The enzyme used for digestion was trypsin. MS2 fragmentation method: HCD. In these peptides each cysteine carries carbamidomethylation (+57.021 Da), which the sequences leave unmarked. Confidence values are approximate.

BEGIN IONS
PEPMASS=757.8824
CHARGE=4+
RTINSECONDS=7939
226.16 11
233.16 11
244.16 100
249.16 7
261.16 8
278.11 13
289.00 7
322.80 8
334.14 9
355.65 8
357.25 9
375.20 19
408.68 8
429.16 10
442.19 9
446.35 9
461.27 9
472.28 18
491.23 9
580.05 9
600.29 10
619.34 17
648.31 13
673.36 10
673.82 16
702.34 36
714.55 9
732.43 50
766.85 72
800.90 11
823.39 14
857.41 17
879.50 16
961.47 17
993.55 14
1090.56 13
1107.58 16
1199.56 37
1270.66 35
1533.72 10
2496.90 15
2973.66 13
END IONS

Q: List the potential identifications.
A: ESKDHFISPSAFGEILYNNFLFDIPK
Confidence: high

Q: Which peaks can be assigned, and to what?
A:
y2 +PK 244.16
y3 +I 357.25
y4 +D 472.28
y5 +F 619.34
y6 +L 732.43
y7 +F 879.50
y8 +N 993.55
y9 +N 1107.58
y10 +Y 1270.66
b7 857.41
b11 1199.56
b11 2+ 600.29
b12 2+ +F 673.82
b13 2+ +G 702.34
b14 2+ +E 766.85
b15 2+ +I 823.39
b17 2+ +LY 961.47
y2-H2O 226.16
y9-NH3 1090.56
b4-H2O 442.19
internal FI-CO 233.16
internal FI 261.16
internal YN 278.11
internal FGE 334.14
internal NFL 375.20